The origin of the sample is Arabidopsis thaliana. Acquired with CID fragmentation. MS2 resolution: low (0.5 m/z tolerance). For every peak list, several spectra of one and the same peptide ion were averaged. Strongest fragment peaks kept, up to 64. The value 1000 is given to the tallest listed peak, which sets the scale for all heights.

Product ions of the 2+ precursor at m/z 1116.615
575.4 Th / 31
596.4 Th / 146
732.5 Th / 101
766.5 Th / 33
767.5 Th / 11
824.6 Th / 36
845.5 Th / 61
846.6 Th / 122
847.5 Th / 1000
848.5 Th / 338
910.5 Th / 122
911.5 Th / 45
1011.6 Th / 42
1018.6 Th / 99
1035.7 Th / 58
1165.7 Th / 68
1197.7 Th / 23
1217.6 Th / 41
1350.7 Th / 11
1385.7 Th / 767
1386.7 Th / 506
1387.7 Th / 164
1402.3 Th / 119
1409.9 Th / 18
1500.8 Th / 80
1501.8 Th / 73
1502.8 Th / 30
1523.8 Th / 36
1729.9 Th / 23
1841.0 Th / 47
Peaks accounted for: y4 596.4, y6 +GI 766.5, y8 +SG 910.5, y9 +T 1011.6, y13 1385.7, y14 +D 1500.8, b4 732.5, b5 +D 847.5, b11 1409.9, b13 +GG 1523.8, b16 +IGF 1841.0, y11-18 1197.7, a3 575.4, y6+i 767.5, b5+i 848.5, y8+i 911.5, y13+i 1386.7, y14+i 1501.8
Putative peptide: (itraq4)-SK(itraq4)VEDGIFGTSGGIGFTK(itraq4) (99%)
Molecular formula: C92[13C]9H162N23[15N]3O30
Calculated mass: 2231.2163 Da
Matched intensity: 80%
Backbone bonds with an ion: 9 of 17
Source protein: Photosystem II 22 kDa protein, chloroplastic (PSBS, Q9XF91)
Species: Arabidopsis thaliana